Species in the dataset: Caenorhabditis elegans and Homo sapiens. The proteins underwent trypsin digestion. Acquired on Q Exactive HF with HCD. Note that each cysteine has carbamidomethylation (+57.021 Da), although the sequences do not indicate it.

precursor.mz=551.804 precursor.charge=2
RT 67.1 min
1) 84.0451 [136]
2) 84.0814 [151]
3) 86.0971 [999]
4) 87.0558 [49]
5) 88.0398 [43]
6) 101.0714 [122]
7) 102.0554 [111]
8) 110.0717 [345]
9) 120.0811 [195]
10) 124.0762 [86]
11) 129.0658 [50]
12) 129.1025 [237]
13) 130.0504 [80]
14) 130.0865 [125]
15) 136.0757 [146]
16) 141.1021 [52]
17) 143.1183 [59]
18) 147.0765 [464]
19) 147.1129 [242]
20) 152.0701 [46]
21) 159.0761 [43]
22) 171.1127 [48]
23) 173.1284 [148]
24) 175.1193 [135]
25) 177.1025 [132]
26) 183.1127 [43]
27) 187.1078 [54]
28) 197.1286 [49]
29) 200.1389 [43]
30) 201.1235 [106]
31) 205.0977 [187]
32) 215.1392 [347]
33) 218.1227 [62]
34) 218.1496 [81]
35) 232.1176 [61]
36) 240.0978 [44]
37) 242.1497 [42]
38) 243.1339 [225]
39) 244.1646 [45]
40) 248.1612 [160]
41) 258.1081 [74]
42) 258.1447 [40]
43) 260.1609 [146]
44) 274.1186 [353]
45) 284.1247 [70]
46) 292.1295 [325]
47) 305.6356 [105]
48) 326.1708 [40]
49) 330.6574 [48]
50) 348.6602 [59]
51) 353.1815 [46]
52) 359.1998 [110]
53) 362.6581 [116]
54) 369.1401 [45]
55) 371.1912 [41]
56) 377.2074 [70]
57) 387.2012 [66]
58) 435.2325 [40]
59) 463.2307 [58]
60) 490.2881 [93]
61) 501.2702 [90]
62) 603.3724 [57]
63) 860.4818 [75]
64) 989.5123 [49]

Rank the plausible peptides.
{"LEEQILETK": "near certain, 98%"}

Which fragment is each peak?
86.0971 -> immonium L/I | 215.1392 -> a2 | 147.1129 -> y1 | 129.1025 -> y1-H2O | 243.1339 -> b2 | 248.1612 -> y2 | 84.0814 -> immonium K-NH3 | 84.0451 -> immonium E-H2O | 130.0865 -> y1-NH3 | 101.0714 -> immonium Q | 102.0554 -> immonium E | 490.2881 -> y4 | 860.4818 -> y7 | 377.2074 -> y3 | 603.3724 -> y5 | 989.5123 -> y8 | 353.1815 -> EQI-H2O internal | 371.1912 -> EQI internal